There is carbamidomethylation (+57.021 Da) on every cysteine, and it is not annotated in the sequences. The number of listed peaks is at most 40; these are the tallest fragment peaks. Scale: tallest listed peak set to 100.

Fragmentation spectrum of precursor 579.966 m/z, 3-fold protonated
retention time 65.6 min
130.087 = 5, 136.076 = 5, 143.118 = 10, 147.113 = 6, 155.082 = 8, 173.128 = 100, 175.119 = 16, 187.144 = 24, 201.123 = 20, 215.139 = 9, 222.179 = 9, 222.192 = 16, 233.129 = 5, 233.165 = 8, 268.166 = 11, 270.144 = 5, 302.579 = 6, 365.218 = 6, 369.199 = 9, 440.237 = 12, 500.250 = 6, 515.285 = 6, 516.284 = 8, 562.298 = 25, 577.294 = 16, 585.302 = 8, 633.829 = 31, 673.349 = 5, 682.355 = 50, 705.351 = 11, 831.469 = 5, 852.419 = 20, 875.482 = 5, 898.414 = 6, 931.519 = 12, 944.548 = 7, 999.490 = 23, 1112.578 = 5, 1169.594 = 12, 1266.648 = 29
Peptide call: SISSPPGLFFQHAGHR
ID confidence: confident
Calculated mass: 1736.8747 Da | Bond coverage: 12 of 15 | Protein: WD-40 repeat-containing protein MSI4 (KK1_014737, A0A151SWX9) | Species: Cajanus cajan | Precursor neutral mass: 1736.876 Da
Explained peaks: y1 at 175.119, y3 at 369.199, y4 at 440.237, y5 at 577.294, y6 at 705.351, y7 at 852.419, y8 at 999.490, y8 2+ at 500.250, y9 at 1112.578, y10 at 1169.594, y10 2+ at 585.302, y11 at 1266.648, y11 2+ at 633.829, y12 2+ at 682.355, b2 at 201.123, b3-H2O at 270.144, a2 at 173.128, internal PG at 155.082, internal PGL at 268.166, internal PPGL at 365.218, internal PGLFF at 562.298

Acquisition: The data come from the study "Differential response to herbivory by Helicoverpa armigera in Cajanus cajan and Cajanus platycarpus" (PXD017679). Species: Cajanus cajan. Sample details: material: leaf. Peptides were generated by digestion with trypsin. MS used: Q Exactive HF.